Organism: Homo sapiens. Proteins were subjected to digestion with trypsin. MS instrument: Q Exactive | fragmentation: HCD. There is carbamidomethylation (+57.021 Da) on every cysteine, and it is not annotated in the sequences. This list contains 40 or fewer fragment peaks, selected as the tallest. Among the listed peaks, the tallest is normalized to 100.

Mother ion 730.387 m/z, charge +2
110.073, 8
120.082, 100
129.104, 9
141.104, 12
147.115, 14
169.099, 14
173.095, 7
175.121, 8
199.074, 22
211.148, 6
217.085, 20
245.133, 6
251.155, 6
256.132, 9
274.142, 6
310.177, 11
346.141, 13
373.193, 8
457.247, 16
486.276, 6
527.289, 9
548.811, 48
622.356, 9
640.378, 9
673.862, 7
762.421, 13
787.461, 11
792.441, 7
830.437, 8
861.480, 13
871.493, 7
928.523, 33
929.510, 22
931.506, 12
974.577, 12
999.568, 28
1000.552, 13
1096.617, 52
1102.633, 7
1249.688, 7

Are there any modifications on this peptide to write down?
The answer is no.

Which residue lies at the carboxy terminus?
K = lysine.

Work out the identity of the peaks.
y1 147.115
y2 310.177
y3 457.247
y7 871.493
y8 928.523
y9 999.568
y10 1096.617
y10^2 548.811
y11^2 622.356
b2 217.085
y1-18 129.104
b2-18 199.074
b3-18 346.141
internal PA-28 141.104
internal PA 169.099
internal FP 245.133
internal FPAG 373.193
internal PAGSTL 527.289
imm(F) 120.082

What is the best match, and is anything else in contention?
ESFPAGSTLIFYK 99%

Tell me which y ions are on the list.
y1, y2, y3, y7, y8, y9, y10 and y11.

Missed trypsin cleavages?
Zero.

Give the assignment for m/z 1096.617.
Peak m/z 1096.617 -> y10: the last 10 residues (PAGSTLIFYK), charge 1+.

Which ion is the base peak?
m/z 120.082: imm(F), the immonium ion of phenylalanine.